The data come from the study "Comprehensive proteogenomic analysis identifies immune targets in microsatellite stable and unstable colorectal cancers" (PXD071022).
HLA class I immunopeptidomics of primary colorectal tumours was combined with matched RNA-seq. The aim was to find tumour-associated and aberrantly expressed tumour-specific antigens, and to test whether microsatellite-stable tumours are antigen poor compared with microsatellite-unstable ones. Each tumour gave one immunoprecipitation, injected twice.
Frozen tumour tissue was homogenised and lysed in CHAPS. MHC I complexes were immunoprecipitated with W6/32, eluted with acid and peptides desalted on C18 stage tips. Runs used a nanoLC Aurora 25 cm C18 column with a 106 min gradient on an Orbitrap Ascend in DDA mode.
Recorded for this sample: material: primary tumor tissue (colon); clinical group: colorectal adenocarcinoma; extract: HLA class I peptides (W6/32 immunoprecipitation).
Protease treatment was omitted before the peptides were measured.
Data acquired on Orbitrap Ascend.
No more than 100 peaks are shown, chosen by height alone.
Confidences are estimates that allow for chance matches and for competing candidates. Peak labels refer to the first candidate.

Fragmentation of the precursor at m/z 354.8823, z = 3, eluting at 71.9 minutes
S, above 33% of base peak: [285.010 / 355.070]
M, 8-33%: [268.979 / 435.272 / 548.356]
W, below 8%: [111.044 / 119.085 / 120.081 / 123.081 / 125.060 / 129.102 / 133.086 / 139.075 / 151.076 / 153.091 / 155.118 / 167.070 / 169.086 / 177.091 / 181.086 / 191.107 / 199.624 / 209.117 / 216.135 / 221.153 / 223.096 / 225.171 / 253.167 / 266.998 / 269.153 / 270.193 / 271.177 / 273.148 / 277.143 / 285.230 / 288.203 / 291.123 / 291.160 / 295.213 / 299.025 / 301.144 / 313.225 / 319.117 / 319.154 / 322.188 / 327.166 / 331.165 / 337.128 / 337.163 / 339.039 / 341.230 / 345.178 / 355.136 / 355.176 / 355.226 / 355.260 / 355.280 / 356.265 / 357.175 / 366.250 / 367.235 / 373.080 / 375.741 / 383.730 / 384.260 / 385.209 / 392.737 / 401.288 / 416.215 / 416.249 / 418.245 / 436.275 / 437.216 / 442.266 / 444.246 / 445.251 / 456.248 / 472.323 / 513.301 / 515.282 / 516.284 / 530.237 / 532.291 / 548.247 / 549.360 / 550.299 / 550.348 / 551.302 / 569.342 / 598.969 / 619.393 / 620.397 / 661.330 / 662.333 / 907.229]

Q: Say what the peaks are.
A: {"435.272": "y3", "548.356": "y4", "619.393": "y5", "216.135": "b2", "345.178": "b3", "444.246": "b4", "515.282": "b5", "392.737": "b7(2+)", "418.245": "y3-NH3", "327.166": "b3-H2O", "383.730": "b7-H2O(2+)", "416.249": "a4", "341.230": "internal AIR", "120.081": "immonium F", "436.275": "y3 iso1", "445.251": "b4 iso1", "516.284": "b5 iso1", "549.360": "y4 iso1", "620.397": "y5 iso1"}

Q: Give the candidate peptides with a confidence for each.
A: SKEVAIRIF (0.99)

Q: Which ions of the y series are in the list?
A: y3, y4 and y5.

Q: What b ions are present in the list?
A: b2, b3, b4, b5 and b7.

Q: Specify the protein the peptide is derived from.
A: Peroxisome proliferator-activated receptor gamma (PPARG, P37231), residues 302 to 310.

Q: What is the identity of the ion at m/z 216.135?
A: The ion b2 accounts for m/z 216.135: the first 2 residues (SK), charge 1+.